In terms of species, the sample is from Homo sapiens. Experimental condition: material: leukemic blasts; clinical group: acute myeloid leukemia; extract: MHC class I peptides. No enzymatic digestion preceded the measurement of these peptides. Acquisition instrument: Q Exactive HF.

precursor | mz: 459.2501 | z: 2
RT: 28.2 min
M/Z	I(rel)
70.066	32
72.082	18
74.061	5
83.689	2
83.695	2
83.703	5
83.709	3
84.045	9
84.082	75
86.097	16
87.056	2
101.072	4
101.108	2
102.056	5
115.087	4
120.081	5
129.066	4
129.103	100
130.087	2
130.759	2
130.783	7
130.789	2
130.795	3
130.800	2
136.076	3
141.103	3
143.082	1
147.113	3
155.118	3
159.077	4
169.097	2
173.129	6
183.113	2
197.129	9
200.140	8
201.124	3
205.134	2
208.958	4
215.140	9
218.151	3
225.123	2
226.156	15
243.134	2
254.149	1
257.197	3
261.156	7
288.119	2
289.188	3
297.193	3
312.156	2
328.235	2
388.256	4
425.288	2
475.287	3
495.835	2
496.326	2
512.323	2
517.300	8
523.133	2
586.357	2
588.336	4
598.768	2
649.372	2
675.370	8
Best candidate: EISAEVAAK
Certainty: 0.99
Monoisotopic mass: 916.4866 Da; Matched intensity: 62%; Bond coverage: 7 of 8; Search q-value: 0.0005; From protein: Putative RNA-binding protein Luc7-like 2 (LUC7L2, Q9Y383); Location: 114-122; Organism: Homo sapiens; Residues the ladder does not order: E1-I2
Interpreted peaks:
129.103 y1-H2O
84.082 imm K-NH3
72.082 imm V
86.097 imm L/I
215.140 a2
84.045 imm E-H2O
517.300 y5
675.370 y7
200.140 y2-H2O
102.056 a1
388.256 y4
588.336 y6
147.113 y1
289.188 y3
218.151 y2
201.124 y2-NH3
101.108 imm K
130.087 y1-NH3
312.156 b3-H2O
243.134 b2
225.123 b2-H2O